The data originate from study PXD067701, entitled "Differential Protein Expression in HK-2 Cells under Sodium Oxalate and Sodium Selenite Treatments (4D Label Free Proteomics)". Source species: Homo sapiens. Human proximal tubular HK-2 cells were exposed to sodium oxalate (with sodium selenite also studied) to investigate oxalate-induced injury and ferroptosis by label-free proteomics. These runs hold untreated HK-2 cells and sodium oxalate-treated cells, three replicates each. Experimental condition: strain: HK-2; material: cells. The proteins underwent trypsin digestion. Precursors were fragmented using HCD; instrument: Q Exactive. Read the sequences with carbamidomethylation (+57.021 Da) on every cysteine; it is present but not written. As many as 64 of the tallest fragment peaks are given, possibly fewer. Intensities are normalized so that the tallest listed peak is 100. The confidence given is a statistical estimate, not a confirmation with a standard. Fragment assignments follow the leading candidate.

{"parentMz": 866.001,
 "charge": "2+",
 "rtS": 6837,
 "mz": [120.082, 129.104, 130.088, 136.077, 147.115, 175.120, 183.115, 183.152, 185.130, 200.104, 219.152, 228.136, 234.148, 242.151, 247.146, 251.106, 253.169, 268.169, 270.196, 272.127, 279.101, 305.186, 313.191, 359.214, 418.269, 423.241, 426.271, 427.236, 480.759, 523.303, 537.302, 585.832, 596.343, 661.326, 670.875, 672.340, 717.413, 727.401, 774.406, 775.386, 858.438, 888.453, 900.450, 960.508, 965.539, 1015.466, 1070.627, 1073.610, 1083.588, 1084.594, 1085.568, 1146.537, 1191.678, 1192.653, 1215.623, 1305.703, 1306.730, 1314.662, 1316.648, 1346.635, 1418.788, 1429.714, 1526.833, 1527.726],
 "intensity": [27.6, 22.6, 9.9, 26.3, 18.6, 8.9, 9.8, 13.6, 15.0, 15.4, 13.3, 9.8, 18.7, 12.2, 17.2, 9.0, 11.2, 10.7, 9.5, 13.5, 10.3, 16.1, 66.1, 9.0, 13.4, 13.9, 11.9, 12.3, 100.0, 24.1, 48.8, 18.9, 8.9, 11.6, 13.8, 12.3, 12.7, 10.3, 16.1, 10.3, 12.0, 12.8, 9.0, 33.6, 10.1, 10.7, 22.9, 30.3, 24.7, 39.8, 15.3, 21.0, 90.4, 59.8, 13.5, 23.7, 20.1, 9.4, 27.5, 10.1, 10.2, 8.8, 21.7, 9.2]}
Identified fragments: 120.082 [F immonium]; 129.104 [y1-H2O]; 130.088 [y1-NH3]; 147.115 [y1]; 185.130 [b2]; 234.148 [y2]; 305.186 [y3]; 313.191 [b3]; 418.269 [y4]; 426.271 [b4]; 427.236 [internal-AQLN]; 596.343 [y11(2+)]; 661.326 [internal-PESSLF]; 1191.678 [y11]; 1305.703 [y12]; 1418.788 [y13]
Candidate peptides:
  LAQLNPESSLFIIASK 99%
Modifications: none; Monoisotopic mass: 1729.9614 Da; Bond coverage: 8 of 15; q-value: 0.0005; Species: Homo sapiens; Observed mass: 1729.987 Da; Cleavage: one end was not made by the enzyme; Order taken from the database: L1-A2, P6-I12